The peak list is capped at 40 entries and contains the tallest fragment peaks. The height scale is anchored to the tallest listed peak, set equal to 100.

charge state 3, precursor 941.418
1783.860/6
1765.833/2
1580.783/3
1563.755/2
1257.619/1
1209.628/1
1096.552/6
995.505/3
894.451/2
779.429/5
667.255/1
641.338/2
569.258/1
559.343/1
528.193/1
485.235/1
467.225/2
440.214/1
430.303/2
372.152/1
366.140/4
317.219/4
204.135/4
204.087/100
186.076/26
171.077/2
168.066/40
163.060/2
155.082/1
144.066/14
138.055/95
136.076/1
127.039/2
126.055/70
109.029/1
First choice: EAGNITTDGYEILGK with an N-glycan of about 1241 Da, composition not settled
Probability correct: 90%
Also possible: none
Identified fragments:
1783.860/6 [Y1]
1765.833/2 [?]
1580.783/3 [Y0]
1563.755/2 [?]
1257.619/1 [?]
1209.628/1 [y11]
1096.552/6 [y10]
995.505/3 [y9]
894.451/2 [y8]
779.429/5 [y7]
667.255/1 [?]
641.338/2 [?]
569.258/1 [b6-NH3]
559.343/1 [y5]
528.193/1 [Hex2HexNAc oxonium]
485.235/1 [b5]
467.225/2 [b5-H2O]
440.214/1 [?]
430.303/2 [y4]
372.152/1 [b4]
366.140/4 [HexHexNAc oxonium]
317.219/4 [y3]
204.135/4 [y2]
204.087/100 [HexNAc oxonium]
186.076/26 [HexNAc-H2O oxonium]
171.077/2 [?]
168.066/40 [HexNAc-2H2O oxonium]
163.060/2 [?]
155.082/1 [?]
144.066/14 [HexNAc fragment oxonium]
138.055/95 [HexNAc fragment oxonium]
136.076/1 [imm. Y]
127.039/2 [?]
126.055/70 [?]
109.029/1 [?]

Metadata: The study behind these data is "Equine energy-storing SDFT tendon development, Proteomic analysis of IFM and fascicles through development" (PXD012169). This one is from Equus caballus. The proteins underwent trypsin digestion. Instrument for these spectra: Q Exactive.